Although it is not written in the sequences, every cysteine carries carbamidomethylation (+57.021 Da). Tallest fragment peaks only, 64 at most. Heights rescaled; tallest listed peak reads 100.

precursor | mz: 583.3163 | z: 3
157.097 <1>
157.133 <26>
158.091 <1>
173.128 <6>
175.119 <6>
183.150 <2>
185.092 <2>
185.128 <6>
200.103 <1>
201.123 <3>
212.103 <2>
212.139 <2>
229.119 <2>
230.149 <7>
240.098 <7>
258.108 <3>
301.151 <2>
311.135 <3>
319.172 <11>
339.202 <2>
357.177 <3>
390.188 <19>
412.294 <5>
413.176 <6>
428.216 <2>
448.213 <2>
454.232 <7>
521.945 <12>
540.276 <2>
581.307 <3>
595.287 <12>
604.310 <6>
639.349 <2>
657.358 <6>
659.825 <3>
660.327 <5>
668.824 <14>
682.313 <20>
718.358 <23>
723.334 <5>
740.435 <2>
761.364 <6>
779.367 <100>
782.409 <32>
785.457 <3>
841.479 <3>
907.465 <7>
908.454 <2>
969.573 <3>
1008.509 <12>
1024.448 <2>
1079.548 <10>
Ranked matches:
  AIKVEQATKPSFESGR [0.99]
Molecular formula: C76H126N22O25; Theoretical neutral mass: 1746.9264 Da; Matched intensity: 89%; Measured neutral mass: 1746.927 Da
What each peak is: 157.097: internal PS-CO | 157.133: a2 | 158.091: y1-NH3 | 175.119: y1 | 185.092: internal PS | 185.128: b2 | 200.103: internal QA | 201.123: internal VE-CO | 212.139: internal TK-H2O | 229.119: internal VE | 230.149: internal TK | 240.098: internal EQ-H2O | 258.108: internal EQ | 301.151: internal QAT | 319.172: y3 | 357.177: internal VEQ | 390.188: y7++ | 412.294: b4 | 428.216: internal VEQA | 448.213: y4 | 454.232: y8++ | 521.945: y14+++ | 540.276: y10++ | 595.287: y5 | 604.310: y11++ | 659.825: y12-H2O++ | 668.824: y12++ | 682.313: y6 | 718.358: y13++ | 740.435: b7 | 761.364: y7-H2O | 779.367: y7 | 782.409: y14++ | 841.479: b8 | 907.465: y8 | 969.573: b9 | 1008.509: y9 | 1079.548: y10

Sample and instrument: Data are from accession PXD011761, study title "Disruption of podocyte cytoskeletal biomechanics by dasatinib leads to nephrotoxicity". The sample was taken from Mus musculus. Protein cleavage by trypsin. For these measurements the instrument was Q Exactive.